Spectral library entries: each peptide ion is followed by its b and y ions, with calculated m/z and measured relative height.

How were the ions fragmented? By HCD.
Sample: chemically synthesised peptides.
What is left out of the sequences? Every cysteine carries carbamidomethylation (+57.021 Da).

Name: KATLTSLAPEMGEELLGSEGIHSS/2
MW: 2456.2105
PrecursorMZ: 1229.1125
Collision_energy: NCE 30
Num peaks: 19
330.141 42 y3
414.271 8 b4
500.246 16 y5
515.319 11 b5
602.351 12 b6
629.289 7 y6
715.435 42 b7
716.321 8 y7
773.342 36 y8
786.472 100 b8
886.427 17 y9
999.511 10 y10
1012.567 8 b10
1022.481 8 y20 2+
1133.075 27 b22 2+
1143.608 10 b11
1176.591 17 b23 2+
1314.617 10 y13
1671.753 8 y16

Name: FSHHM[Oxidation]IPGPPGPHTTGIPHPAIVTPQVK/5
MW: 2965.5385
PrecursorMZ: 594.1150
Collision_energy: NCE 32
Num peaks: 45
147.113 33 y1
246.181 21 y2
255.116 6 b4 2+
328.634 94 b5 2+
385.176 58 b6 2+
433.703 6 b7 2+
462.213 14 b8 2+
470.224 3 b13 3+
471.293 65 y4
476.795 88 y9 2+
509.226 27 b4
510.740 4 b9 2+
545.324 3 y10 2+
556.596 6 b16 3+
559.266 2 b10 2+
572.340 31 y5
587.777 6 b11 2+
598.340 4 y17 3+
617.348 5 y18 3+
649.699 25 y19 3+
656.261 79 b5
671.409 46 y6
678.904 3 y13 2+
682.049 58 y20 3+
701.057 29 y21 3+
733.408 100 y22 3+
766.053 6 b22 3+
769.345 49 b6
779.951 13 y15 2+
784.493 49 y7
834.391 19 b16 2+
848.481 5 y16 2+
855.530 31 y8
890.933 26 b17 2+
897.007 4 y17 2+
923.419 9 b8
925.518 5 y18 2+
952.583 84 y9
974.044 14 y19 2+
1007.989 3 b19 2+
1022.571 3 y20 2+
1051.081 3 y21 2+
1089.641 4 y10
1186.694 8 y11
1248.634 5 b24 2+

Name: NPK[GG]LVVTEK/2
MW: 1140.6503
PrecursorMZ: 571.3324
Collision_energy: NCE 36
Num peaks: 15
147.113 29 y1
212.103 3 b2
276.155 16 y2
377.203 39 y3
454.241 9 b3
465.785 3 y7 2+
476.271 27 y4
514.311 100 y8 2+
567.325 5 b4
575.340 30 y5
666.393 4 b5
688.424 45 y6
765.462 2 b6
930.562 14 y7
1027.615 8 y8

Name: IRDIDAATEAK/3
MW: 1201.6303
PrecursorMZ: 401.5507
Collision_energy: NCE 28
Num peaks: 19
147.113 15 y1
193.113 5 b3 2+
218.150 45 y2
224.624 7 y4 2+
260.142 3 y5 2+
270.192 4 b2
295.661 2 y6 2+
307.169 21 b5 2+
342.687 4 b6 2+
347.193 14 y3
385.219 41 b3
448.240 74 y4
498.303 28 b4
519.277 56 y5
545.280 5 y10 2+
590.314 32 y6
613.330 100 b5
684.367 56 b6
755.405 9 b7

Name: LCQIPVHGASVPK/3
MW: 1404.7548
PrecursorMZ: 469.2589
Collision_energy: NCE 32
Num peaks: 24
147.113 12 y1
244.166 100 y2
274.122 35 b2
343.234 3 y3
348.195 44 y7 2+
397.730 6 y8 2+
402.181 37 b3
430.266 3 y4
446.256 74 y9 2+
453.237 3 b8 2+
501.303 3 y5
502.798 16 y10 2+
515.265 7 b4
532.271 4 b10 2+
558.325 47 y6
566.827 2 y11 2+
612.317 2 b5
630.332 30 b12 2+
646.843 12 y12 2+
695.383 24 y7
794.452 6 y8
891.505 65 y9
1004.589 5 y10
1063.535 1 b10